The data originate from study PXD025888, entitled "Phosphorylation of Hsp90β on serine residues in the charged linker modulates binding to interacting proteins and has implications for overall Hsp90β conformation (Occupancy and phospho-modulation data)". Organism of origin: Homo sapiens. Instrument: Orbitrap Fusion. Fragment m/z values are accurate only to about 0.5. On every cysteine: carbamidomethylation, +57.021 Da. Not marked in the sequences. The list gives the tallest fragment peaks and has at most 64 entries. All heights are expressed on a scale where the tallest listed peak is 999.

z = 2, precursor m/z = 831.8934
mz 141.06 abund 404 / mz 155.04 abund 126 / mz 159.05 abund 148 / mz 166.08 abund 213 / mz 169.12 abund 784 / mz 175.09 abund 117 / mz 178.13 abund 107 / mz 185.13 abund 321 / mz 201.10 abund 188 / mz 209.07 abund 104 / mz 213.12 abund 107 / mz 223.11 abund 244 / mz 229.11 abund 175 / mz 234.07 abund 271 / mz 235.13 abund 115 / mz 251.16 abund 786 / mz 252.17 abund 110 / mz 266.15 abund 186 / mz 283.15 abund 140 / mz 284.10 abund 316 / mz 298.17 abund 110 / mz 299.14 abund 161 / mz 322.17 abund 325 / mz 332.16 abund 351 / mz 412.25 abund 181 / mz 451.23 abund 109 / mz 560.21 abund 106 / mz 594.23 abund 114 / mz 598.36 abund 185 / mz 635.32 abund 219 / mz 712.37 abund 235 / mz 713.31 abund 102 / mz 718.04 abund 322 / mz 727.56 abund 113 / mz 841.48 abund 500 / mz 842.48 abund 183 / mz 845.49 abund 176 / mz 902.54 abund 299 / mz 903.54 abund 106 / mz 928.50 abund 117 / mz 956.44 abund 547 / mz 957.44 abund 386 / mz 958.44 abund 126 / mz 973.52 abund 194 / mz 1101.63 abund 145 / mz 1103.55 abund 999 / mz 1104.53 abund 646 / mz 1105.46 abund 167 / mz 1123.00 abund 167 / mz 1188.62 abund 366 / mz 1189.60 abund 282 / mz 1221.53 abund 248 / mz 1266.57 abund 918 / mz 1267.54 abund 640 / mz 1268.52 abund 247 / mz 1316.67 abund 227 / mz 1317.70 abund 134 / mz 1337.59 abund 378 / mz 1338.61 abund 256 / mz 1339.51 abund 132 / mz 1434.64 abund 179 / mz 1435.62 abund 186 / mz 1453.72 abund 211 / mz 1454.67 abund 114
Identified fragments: 185.13 [y1+ +R(+10)], 299.14 [y2+ +N], 412.25 [y3+ +L], 598.36 [y4+ +W], 712.37 [y5+ +N], 841.48 [y6+ +E], 956.44 [y7+ +D], 1103.55 [y8+ +F], 1266.57 [y9+ +Y], 1337.59 [y10+ +A], 1434.64 [y11+ +P], 718.04 [y11++], 229.11 [b2+ +ID], 560.21 [b5+ +PAY], 201.10 [a2+], 298.17 [a3+], 159.05 [immonium W], 713.31 [y5+ isotope], 842.48 [y6+ isotope], 957.44 [y7+ isotope], 1104.53 [y8+ isotope], 1267.54 [y9+ isotope], 1338.61 [y10+ isotope], 1435.62 [y11+ isotope]
Sequences that fit:
  IDPAYFDENWLNR(+10) | 0.99
Modified residues: a heavy SILAC label on R13; Calculated monoisotopic mass: 1661.7713 Da; Error: +0.5 ppm; Share of listed intensity explained: 48%; Species: Homo sapiens; Order not shown by the fragments: I1-D2